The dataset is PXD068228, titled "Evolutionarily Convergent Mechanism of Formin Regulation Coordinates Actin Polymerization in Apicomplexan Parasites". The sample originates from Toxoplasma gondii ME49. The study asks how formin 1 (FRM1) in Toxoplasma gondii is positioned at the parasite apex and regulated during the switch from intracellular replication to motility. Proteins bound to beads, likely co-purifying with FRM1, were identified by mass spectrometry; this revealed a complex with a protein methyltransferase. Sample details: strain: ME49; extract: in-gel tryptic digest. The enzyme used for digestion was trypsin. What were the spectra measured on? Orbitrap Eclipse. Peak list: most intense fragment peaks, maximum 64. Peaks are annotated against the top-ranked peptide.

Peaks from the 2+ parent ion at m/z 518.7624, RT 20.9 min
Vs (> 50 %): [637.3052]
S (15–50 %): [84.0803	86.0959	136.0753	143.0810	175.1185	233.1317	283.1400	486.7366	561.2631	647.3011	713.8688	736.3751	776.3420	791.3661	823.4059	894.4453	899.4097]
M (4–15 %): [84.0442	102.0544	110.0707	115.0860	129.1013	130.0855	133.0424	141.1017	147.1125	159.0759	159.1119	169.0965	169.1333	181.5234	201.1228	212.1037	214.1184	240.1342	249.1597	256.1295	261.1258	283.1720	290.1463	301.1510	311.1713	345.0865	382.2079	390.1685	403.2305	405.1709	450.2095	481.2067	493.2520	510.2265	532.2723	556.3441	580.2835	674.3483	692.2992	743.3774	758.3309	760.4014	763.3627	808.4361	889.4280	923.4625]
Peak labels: 115.0860: a2, 143.0810: b2, 175.1185: y1, 214.1184: b3, 283.1400: b4-18, 301.1510: b4, 382.2079: b5-18, 493.2520: y5, 580.2835: y6, 637.3052: y7, 736.3751: y8, 823.4059: y9, 894.4453: y10
Call: AAASVGSGGFGR, probability 99%
Chemical formula: C43H69N15O15
Precursor error: +0.5 ppm
Share of listed intensity explained: 35%
Bonds covered: 7 of 11
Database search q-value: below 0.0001
Protein: RRM domain-containing protein (TGME49_206670, S8F8N1)
Species: Toxoplasma gondii
Neutral mass: 1035.510 Da
Probably mixed in: M(+15.99)LEDEVER [z=2] - 261.1258: b2, 390.1685: b3, 403.2305: y3, 532.2723: y4, 647.3011: y5, 776.3420: y6, 889.4280: y7